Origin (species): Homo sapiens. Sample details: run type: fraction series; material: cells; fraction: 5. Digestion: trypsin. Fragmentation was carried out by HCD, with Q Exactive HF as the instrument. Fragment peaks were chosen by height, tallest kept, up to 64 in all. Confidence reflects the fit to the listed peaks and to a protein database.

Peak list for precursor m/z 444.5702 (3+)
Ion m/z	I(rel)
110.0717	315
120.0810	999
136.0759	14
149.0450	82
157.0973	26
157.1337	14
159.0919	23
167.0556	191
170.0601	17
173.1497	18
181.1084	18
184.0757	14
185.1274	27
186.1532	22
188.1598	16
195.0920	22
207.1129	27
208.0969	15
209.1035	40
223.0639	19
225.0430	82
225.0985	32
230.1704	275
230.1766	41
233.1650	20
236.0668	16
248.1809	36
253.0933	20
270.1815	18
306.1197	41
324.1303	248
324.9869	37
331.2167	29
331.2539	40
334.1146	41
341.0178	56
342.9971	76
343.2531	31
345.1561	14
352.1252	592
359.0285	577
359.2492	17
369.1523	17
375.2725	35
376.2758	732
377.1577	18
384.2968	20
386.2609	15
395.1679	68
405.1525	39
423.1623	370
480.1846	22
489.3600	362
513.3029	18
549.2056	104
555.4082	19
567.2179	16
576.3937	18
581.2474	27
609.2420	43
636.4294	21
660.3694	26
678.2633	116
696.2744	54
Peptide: (ac)-GDHAWSFLK(tmt)
P(correct): 99%
Also possible: none
Chemical formula: C60[13C]4H91N14[15N]O16; Monoisotopic mass: 1330.6873 Da; Precursor mass error: +1.1 ppm; Bonds covered: 6 of 8; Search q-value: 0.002; From protein: ADP/ATP translocase 1 (SLC25A4, P12235); Organism: Homo sapiens; Measured neutral mass: 1330.689 Da
Peak identities: 110.0717 is immonium H, 120.0810 is immonium F, 159.0919 is immonium W, 181.1084 is int(HA-CO), 209.1035 is int(HA), 225.0985 is int(DH-CO), 230.1704 is intact tag, 253.0933 is int(DH), 324.1303 is a3+, 334.1146 is b3-H2O+, 345.1561 is int(AWS), 352.1252 is b3+, 359.2492 is y1-NH3+, 376.2758 is y1+, 395.1679 is a4+, 405.1525 is b4-H2O+, 423.1623 is b4+, 489.3600 is y2+, 581.2474 is a5+, 609.2420 is b5+, 636.4294 is y3+, 678.2633 is b6-H2O+, 696.2744 is b6+